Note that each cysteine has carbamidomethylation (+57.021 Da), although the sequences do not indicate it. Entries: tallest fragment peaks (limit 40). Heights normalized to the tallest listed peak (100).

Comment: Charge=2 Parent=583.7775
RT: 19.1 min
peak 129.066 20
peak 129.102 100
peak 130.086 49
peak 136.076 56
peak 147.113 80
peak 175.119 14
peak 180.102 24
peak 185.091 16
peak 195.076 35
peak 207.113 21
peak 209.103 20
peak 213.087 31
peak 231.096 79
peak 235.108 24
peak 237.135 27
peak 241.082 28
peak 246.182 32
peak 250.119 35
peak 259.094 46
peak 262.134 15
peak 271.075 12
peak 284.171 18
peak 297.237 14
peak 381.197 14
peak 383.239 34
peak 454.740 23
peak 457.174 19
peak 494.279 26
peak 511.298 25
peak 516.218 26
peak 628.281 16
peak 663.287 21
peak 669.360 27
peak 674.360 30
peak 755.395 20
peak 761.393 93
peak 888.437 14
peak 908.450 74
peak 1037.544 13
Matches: {"EEFSYQHVK": "99%"}
Modifications: none
Chemical formula: C53H75N13O17
Monoisotopic mass: 1165.5404 Da
Share of listed intensity explained: 70%
Backbone bonds with an ion: 7 of 8
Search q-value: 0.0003
Observed mass: 1165.540 Da
Residues the ladder does not order: none
Peak identities: y1 +K = 147.113; y2 +V = 246.182; y3 +H = 383.239; y4 +Q = 511.298; y5 +Y = 674.360; y6 +S = 761.393; y6(2+) = 381.197; y7 +F = 908.450; y7(2+) = 454.740; b2 +EE = 259.094; y1-H2O = 129.102; y1-NH3 = 130.086; y4-NH3 = 494.279; b2-H2O = 241.082; a2 = 231.096; int FS-CO = 207.113; int FS = 235.108; int HV = 237.135; int SYQH = 516.218; immonium Y = 136.076

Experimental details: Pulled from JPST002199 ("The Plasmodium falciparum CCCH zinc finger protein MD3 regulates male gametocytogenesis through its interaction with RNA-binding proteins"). Conditions of this sample: organism: Plasmodium falciparum. Proteins were proteolysed with trypsin. Fragmentation type: HCD.